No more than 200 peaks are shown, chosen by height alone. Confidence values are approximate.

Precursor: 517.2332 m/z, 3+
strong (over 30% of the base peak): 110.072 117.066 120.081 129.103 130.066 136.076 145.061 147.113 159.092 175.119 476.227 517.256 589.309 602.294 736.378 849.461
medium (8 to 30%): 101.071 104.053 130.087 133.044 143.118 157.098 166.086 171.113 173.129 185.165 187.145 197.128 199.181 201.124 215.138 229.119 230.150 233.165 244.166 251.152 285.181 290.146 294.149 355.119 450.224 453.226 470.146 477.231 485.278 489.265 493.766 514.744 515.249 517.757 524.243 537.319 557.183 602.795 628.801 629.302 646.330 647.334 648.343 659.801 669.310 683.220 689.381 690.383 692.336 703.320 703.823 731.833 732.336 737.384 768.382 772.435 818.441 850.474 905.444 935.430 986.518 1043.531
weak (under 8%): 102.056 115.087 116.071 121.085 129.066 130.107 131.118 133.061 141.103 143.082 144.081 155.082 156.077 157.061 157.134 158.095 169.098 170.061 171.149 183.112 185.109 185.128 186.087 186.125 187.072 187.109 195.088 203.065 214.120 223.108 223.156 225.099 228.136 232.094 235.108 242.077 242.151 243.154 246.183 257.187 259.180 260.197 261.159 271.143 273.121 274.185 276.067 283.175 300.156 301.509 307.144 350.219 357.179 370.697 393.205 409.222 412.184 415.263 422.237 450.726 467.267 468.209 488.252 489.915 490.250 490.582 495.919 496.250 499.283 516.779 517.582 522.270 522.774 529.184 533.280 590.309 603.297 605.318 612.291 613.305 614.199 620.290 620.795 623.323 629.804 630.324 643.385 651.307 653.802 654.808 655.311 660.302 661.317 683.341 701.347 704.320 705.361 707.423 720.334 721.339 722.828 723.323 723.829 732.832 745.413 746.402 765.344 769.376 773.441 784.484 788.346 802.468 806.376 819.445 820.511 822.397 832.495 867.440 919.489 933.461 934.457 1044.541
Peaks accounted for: 175.119 y1 +R, 290.146 y2 +D, 476.227 y3 +W, 589.309 y4 +I, 736.378 y5 +F, 849.461 y6 +I, 986.518 y7 +H, 493.766 y7++, 1043.531 y8 +G, 522.270 y8++, 602.294 y9++ +C[Carbamidomethyl], 659.801 y10++ +D, 703.320 y11++ +S, 731.833 y12++ +G, 145.061 b2 +SG, 232.094 b3 +S, 158.095 y1-NH3, 273.121 y2-NH3, 722.828 y12-H2O++, 723.323 y12-NH3++, 683.220 b7-H2O, 117.066 a2, 195.088 GH internal, 203.065 SD internal, 223.156 HI-CO internal, 233.165 IF-CO internal, 251.152 HI internal, 261.159 IF internal, 276.067 DC[Carbamidomethyl] internal, 355.119 C[Carbamidomethyl]GH internal, 470.146 DC[Carbamidomethyl]GH internal, 110.072 H immonium, 120.081 F immonium, 133.044 C(cam) immonium, 159.092 W immonium, 121.085 F immonium isotope, 477.231 y3 isotope, 522.774 y8++ isotope, 590.309 y4 isotope, 602.795 y9++ isotope, 603.297 y9++ 2nd isotope, 660.302 y10++ isotope, 703.823 y11++ isotope, 704.320 y11++ 2nd isotope, 723.829 y12-NH3++ isotope, 732.336 y12++ isotope, 732.832 y12++ 2nd isotope, 737.384 y5 isotope, 1044.541 y8 isotope
Match: SGSDC[Carbamidomethyl]GHIFIWDR
Estimated confidence: 0.99
Mods: carbamidomethylation on C5
Elemental formula: C67H96N20O21S
Monoisotopic mass: 1548.6780 Da
Mass error: -0.1 ppm
Share of listed intensity explained: 42%
Backbone bonds with an ion: 12 of 12
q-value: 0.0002

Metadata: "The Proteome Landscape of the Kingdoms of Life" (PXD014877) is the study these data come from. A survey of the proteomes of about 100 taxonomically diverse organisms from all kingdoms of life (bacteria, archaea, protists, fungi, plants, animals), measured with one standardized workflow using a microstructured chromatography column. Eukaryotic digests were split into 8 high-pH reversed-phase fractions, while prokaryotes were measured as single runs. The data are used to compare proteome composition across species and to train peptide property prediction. Sample conditions: organism: Gallus gallus; fraction: high-pH fraction 7. Cleavage enzyme: trypsin. MS/MS on Q Exactive, fragmentation by HCD.